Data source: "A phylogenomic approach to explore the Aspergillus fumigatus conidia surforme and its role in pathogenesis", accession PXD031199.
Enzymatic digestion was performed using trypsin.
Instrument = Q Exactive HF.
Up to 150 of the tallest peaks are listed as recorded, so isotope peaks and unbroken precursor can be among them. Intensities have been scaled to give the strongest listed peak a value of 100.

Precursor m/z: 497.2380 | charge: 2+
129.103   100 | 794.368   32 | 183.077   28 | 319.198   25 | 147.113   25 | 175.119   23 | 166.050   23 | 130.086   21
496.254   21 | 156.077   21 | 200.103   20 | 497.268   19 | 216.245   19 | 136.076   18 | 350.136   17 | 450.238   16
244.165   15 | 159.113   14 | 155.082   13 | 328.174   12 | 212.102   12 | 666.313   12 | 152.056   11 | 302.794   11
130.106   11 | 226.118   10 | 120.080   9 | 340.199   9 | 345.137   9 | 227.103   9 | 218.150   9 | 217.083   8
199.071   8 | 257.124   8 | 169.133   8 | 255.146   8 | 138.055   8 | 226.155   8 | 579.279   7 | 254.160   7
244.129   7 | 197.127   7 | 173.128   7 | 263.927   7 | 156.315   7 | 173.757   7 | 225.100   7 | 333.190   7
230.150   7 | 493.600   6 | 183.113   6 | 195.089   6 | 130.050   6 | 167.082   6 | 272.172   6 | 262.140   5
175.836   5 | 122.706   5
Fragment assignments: y1-H2O = 129.103, y1-NH3 = 130.086, y1-H2O iso1 = 130.106, y1 = 147.113, b2-NH3 = 183.077, b2 = 200.103, y2 = 218.150, b3 = 257.124, y3 = 319.198, y4 = 450.238, y5 = 579.279, y6 = 666.313, y8 = 794.368
Candidate peptides:
- AQGASEMTAK | almost certain
PTMs: none
Calculated mass: 992.4597 Da
Explained intensity: 40%
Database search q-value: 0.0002
Order not fixed by the main ion series: A1-Q2